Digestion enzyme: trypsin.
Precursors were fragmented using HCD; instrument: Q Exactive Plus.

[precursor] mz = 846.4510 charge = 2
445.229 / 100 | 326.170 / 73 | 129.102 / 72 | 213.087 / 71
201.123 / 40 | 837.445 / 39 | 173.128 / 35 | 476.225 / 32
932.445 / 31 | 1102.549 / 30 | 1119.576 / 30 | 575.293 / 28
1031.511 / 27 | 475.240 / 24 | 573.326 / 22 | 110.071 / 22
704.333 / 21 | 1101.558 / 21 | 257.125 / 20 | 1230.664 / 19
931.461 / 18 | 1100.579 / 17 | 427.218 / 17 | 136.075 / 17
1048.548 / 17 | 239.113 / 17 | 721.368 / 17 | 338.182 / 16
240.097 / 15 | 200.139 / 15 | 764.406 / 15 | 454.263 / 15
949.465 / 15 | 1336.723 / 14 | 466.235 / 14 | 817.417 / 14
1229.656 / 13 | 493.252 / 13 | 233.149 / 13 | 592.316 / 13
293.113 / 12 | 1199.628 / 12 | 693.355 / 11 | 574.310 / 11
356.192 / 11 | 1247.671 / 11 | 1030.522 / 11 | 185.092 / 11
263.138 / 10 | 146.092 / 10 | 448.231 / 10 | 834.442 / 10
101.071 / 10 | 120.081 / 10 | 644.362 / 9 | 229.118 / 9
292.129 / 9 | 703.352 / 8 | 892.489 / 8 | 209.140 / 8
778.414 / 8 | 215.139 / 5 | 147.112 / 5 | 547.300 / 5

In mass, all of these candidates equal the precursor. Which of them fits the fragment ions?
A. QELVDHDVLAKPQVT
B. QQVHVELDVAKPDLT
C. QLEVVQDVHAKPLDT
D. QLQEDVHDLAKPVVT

QQVHVELDVAKPDLT, option B.

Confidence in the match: 99%
Peak assignments:
mz,ion
445.229,y4
326.170,int. PDL
213.087,int. PD
201.123,int. VE-CO
837.445,precursor-H2O 2+
476.225,b4-NH3
932.445,b8-NH3
1102.549,b10-NH3
1119.576,b10
575.293,b5-NH3
1031.511,b9-NH3
475.240,b8 2+
573.326,y5
110.071,imm(H)
704.333,b6-NH3
1101.558,b10-H2O
257.125,b2
1230.664,b11-H2O isotope
931.461,b8-H2O
1100.579,y10
427.218,y4-H2O
1048.548,b9
239.113,b2-H2O
721.368,b6
338.182,b3-H2O
240.097,b2-NH3
200.139,int. AK
454.263,int. KPDL
949.465,b8
1336.723,y12
466.235,b8-H2O 2+
817.417,b7-NH3
1229.656,b11-H2O
493.252,b4
233.149,y2
592.316,b5
574.310,b5-H2O
356.192,b3
1247.671,b11
1030.522,b9-H2O
185.092,int. PD-CO
834.442,b7
101.071,a1
644.362,y6
229.118,int. VE
703.352,b6-H2O
778.414,b14-NH3 2+
215.139,y2-H2O